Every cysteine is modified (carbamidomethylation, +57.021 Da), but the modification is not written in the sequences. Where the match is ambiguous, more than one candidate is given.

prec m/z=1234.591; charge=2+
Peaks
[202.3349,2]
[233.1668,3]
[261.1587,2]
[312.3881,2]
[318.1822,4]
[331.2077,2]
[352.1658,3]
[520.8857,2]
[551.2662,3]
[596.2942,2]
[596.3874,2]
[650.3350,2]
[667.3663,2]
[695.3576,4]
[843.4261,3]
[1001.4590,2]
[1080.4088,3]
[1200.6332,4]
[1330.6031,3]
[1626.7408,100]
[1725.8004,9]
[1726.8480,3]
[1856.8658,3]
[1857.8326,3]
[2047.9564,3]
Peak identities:
331.2077 y3
1330.6031 y11
1626.7408 y14
1725.8004 y15
1856.8658 y16
261.1587 b2
318.1822 b3
233.1668 a2
352.1658 GFF internal
Likeliest peptide: FLGFFMVPAQGSWNYNFMGVR (fairly high, 90%)
Chemical formula: C118H162N28O27S2
Theoretical neutral mass: 2467.1606 Da
Share of listed intensity explained: 76%
Cleavages seen: 7 of 20
From protein: MPN domain-containing protein (NEMVEDRAFT_v1g185061, A7S335)
Organism: Nematostella vectensis
Residues whose order the peaks leave open: F1-L2, P8-Q10, G11-M18, G19-R21

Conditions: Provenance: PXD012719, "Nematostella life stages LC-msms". Sample origin: Nematostella vectensis. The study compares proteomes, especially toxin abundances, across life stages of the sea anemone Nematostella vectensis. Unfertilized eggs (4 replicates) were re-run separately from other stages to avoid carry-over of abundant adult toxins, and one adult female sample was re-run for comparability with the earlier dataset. Cleavage enzyme: trypsin. The measurements were made on Q Exactive. Fragment m/z values are singly charged equivalents where a charge could be assigned, and as recorded otherwise.